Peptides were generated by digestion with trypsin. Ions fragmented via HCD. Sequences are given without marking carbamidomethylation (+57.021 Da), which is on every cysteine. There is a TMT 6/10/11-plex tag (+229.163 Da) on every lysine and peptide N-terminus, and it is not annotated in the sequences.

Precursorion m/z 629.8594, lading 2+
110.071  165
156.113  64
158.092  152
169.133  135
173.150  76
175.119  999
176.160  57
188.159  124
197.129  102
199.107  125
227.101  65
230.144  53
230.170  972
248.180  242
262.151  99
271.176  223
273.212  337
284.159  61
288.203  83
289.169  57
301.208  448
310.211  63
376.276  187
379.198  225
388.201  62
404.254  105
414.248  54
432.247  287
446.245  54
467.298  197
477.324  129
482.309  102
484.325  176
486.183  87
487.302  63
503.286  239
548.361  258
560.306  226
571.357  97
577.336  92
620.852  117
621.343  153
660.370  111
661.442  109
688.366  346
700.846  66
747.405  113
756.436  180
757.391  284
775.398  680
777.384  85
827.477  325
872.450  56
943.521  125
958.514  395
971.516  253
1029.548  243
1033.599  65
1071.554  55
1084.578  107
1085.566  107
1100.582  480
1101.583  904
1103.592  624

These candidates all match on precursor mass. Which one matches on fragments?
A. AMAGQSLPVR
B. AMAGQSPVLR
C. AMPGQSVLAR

B, namely AMAGQSPVLR.

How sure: 99%
Explained peaks:
158.092,y1-17
169.133,int. PV-28
175.119,y1
197.129,int. PV
230.170,cleaved tag
271.176,y2-17
273.212,a1
284.159,int. SPV
288.203,y2
301.208,b1
310.211,int. PVL
404.254,a2
432.247,b2
467.298,y4-17
484.325,y4
503.286,b3
560.306,b4
571.357,y5
620.852,precursor-18^2
621.343,precursor-17^2
660.370,a5
688.366,b5
747.405,a6
756.436,y7
757.391,b6-18
775.398,b6
827.477,y8
872.450,b7
943.521,a8
958.514,y9
971.516,b8